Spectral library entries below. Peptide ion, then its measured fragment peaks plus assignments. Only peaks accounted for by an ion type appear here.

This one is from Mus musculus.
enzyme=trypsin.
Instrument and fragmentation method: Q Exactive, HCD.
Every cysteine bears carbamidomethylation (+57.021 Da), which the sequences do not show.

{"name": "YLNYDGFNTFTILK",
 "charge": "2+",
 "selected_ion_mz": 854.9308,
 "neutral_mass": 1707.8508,
 "mz_values": [120.081, 129.102, 130.087, 136.076, 147.113, 205.098, 216.099, 228.134, 242.187, 249.160, 250.118, 260.196, 277.154, 278.112, 373.281, 391.197, 393.137, 474.332, 621.401, 722.441, 818.474, 836.489, 983.547, 1040.569, 1155.606, 1318.671, 1432.710],
 "intensity_values": [50, 16, 12, 100, 22, 3, 3, 3, 3, 57, 22, 23, 25, 4, 3, 11, 2, 12, 3, 4, 4, 9, 3, 13, 14, 3, 2],
 "ann": ["immonium F", "y1-H2O", "y1-NH3", "immonium Y", "y1", "int GF", "int NT", "int LN", "y2-H2O", "a2", "int NY-CO", "y2", "b2", "int NY", "y3", "b3", "int NYD", "y4", "y5", "y6", "y7-H2O", "y7", "y8", "y9", "y10", "y11", "y12"]}
Confidence: 99%

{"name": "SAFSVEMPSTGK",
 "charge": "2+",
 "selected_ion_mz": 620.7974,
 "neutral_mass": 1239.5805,
 "mz_values": [120.081, 129.102, 131.082, 147.113, 159.077, 187.108, 204.135, 207.114, 217.097, 229.119, 235.108, 268.129, 286.139, 288.135, 305.182, 306.144, 316.151, 343.164, 375.166, 392.214, 393.176, 471.256, 489.267, 602.295, 731.341, 732.333, 749.348, 848.416, 935.453],
 "intensity_values": [100, 8, 19, 4, 21, 5, 5, 6, 7, 6, 10, 8, 3, 1, 12, 7, 3, 2, 10, 7, 2, 8, 67, 2, 8, 2, 19, 10, 19],
 "ann": ["immonium F", "y1-H2O", "a2", "y1", "b2", "y2-NH3", "y2", "int FS-CO", "int FS-H2O", "int VE", "int FS", "int PST-H2O", "int PST", "b3-H2O", "y3", "b3", "int SVE", "int PSTG", "b4-H2O", "y4", "b4", "y5-H2O", "y5", "y6-H2O", "y7-H2O", "y7-NH3", "y7", "y8", "y9"]}
Confidence: 99%

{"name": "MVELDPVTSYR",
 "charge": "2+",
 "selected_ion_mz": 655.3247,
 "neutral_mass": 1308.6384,
 "mz_values": [136.076, 169.134, 175.120, 197.128, 201.125, 203.121, 229.119, 231.116, 251.103, 360.158, 361.696, 526.265, 704.376, 705.357, 722.383, 837.411, 950.491, 1079.533],
 "intensity_values": [81, 3, 7, 5, 2, 60, 8, 21, 2, 14, 3, 5, 4, 4, 100, 10, 8, 12],
 "ann": ["immonium Y", "int PV-CO", "y1", "int PV", "int VT", "a2", "int VE", "b2", "int SY", "b3", "y6++", "y4", "y6-H2O", "y6-NH3", "y6", "y7", "y8", "y9"]}
Confidence: 99%

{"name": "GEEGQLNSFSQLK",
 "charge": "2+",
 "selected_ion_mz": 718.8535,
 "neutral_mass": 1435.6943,
 "mz_values": [120.081, 129.102, 130.086, 147.113, 159.076, 169.061, 187.071, 260.197, 297.119, 298.102, 315.129, 316.113, 349.150, 371.230, 475.287, 622.355, 709.389, 806.409, 823.432, 936.514, 1121.604],
 "intensity_values": [78, 100, 39, 62, 59, 25, 91, 24, 38, 13, 19, 17, 13, 16, 52, 29, 44, 16, 75, 64, 25],
 "ann": ["immonium F", "y1-H2O", "y1-NH3", "y1", "a2", "b2-H2O", "b2", "y2", "int EGQ-H2O", "b3-H2O", "int EGQ", "b3", "int NSF", "y3-NH3", "y4", "y5", "y6", "y7-NH3", "y7", "y8", "y10"]}
Confidence: 99%

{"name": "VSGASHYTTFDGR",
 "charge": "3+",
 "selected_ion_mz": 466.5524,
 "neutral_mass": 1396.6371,
 "mz_values": [120.081, 136.076, 141.066, 145.061, 158.092, 159.076, 159.113, 175.119, 187.108, 197.103, 215.114, 216.098, 225.098, 232.140, 273.134, 301.129, 330.140, 347.167, 494.236, 498.730, 595.284, 696.329, 841.379, 859.393, 996.452],
 "intensity_values": [15, 8, 8, 10, 15, 5, 17, 46, 11, 13, 10, 9, 23, 100, 9, 12, 8, 9, 4, 10, 16, 49, 4, 79, 11],
 "ann": ["immonium F", "immonium Y", "int AS-H2O", "int SG", "y1-NH3", "int AS", "a2", "y1", "b2", "int SH-CO", "y2-NH3", "int SGA", "int SH", "y2", "int HY-CO", "int HY", "y3-NH3", "y3", "y4", "y8++", "y5", "y6", "y7-H2O", "y7", "y8"]}
Confidence: 99%